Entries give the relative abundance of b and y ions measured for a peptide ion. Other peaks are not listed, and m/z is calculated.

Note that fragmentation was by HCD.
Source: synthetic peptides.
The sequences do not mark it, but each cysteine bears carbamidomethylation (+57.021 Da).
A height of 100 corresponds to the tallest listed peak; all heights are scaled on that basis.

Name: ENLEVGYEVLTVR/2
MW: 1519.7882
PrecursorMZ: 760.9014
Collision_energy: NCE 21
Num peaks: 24
175.119 4 y1
244.093 15 b2
274.187 3 y2
357.177 13 b3
375.235 15 y3
486.219 22 b4
488.319 10 y4
518.295 2 y9++
582.817 2 y10++
585.288 21 b5
587.388 10 y5
639.359 4 y11++
642.309 3 b6
716.430 17 y6
805.373 2 b7
879.493 17 y7
934.415 3 b8
936.515 100 y8
1033.484 2 b9
1035.583 48 y9
1146.568 5 b10
1164.626 24 y10
1247.615 1 b11
1277.710 9 y11

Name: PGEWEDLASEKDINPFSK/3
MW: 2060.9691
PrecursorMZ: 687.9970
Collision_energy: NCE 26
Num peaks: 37
147.113 9 y1
155.081 27 b2
234.145 22 y2
284.124 37 b3
381.213 1 y3
470.203 11 b4
474.761 13 y8++
478.266 22 y4
539.282 3 y9++
582.798 15 y10++
592.309 10 y5
599.246 12 b5
618.317 10 y11++
674.859 42 y12++
679.299 23 b12++
705.393 12 y6
714.273 26 b6
732.372 23 y13++
735.841 4 b13++
792.862 21 b14++
796.894 38 y14++
820.420 26 y7
827.357 10 b7
841.389 2 b15++
889.933 61 y15++
898.394 11 b8
914.923 4 b16++
948.515 12 y8
954.455 43 y16++
958.439 4 b17++
982.965 100 y17++
985.426 4 b9
1077.557 4 y9
1114.469 7 b10
1164.589 9 y10
1235.627 5 y11
1242.564 1 b11

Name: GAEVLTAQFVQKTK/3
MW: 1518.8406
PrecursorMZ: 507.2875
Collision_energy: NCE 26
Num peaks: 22
129.066 31 b2
147.113 3 y1
248.160 5 y2
258.108 26 b3
357.177 9 b4
375.729 2 y6++
376.255 4 y3
439.758 5 y7++
470.261 2 b5
475.277 20 y8++
504.314 6 y4
525.801 62 y9++
582.343 100 y10++
603.382 7 y5
631.877 75 y11++
642.346 1 b7
696.398 85 y12++
750.451 13 y6
878.509 8 y7
949.547 8 y8
1050.594 11 y9
1163.678 3 y10

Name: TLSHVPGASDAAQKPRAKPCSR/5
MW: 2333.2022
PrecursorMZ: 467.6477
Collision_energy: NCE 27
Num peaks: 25
215.139 8 b2
269.653 4 b5++
324.168 23 y5++
433.575 17 y11+++
439.230 21 b4
455.237 27 b14+++
457.254 45 y12+++
486.264 10 y8++
495.597 55 y13+++
524.607 52 y14+++
538.298 20 b5
548.286 10 y15+++
550.311 11 y9++
567.293 97 y16+++
599.644 100 y17+++
614.341 9 y10++
632.667 12 y18+++
649.859 13 y11++
685.378 14 y12++
692.373 7 b7
742.891 6 y13++
763.410 5 b8
786.407 7 y14++
850.436 5 y16++
850.442 5 b9

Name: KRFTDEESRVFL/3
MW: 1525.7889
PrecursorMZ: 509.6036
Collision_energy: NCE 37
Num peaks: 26
132.102 31 y1
216.640 2 b3++
267.163 4 b4++
279.170 18 y2
285.203 6 b2
324.677 19 b5++
378.239 1 y3
389.198 6 b6++
432.272 2 b3
453.719 3 b7++
497.235 2 b8++
533.319 12 b4
534.340 13 y4
575.286 100 b9++
621.372 94 y5
624.820 23 b10++
648.346 39 b5
698.354 16 b11++
699.854 8 y11++
750.414 53 y6
777.389 13 b6
879.457 23 y7
906.432 6 b7
993.464 3 b8
994.484 8 y8
1095.532 1 y9

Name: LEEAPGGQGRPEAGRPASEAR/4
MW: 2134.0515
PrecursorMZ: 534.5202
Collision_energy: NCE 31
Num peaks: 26
175.119 2 y1
243.134 25 b2
246.156 14 y2
315.664 1 y6++
372.177 8 b3
393.714 1 y7++
432.897 1 y12+++
443.214 2 b4
451.904 1 y13+++
457.744 7 y9++
462.231 1 y4
494.590 1 y14+++
513.598 1 y15+++
532.605 6 y16+++
533.268 3 y5
564.956 100 y17+++
570.791 3 y11++
588.635 38 y18+++
630.321 6 y6
631.649 89 y19+++
674.663 28 y20+++
675.326 18 b14++
677.353 1 y13++
741.382 1 y14++
798.404 1 y16++
846.930 1 y17++

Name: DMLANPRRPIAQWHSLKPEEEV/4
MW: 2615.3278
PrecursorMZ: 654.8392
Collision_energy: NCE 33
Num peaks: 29
118.086 100 y1
247.075 23 b2
360.159 11 b3
431.196 6 b4
477.751 15 b8++
526.277 7 b9++
534.272 16 y9++
562.960 35 b14+++
591.970 61 b15+++
602.267 47 y5
618.338 12 b11++
629.665 15 b16+++
672.363 16 b17+++
682.367 46 b12++
704.714 15 b18+++
730.362 15 y6
747.729 17 b19+++
753.066 13 y19+++
775.406 47 b13++
790.743 38 b20+++
790.761 38 y20+++
833.757 31 b21+++
834.441 41 y21+++
843.446 12 y7
843.936 28 b14++
887.452 23 b15++
930.478 46 y8
943.994 39 b16++
1008.041 36 b17++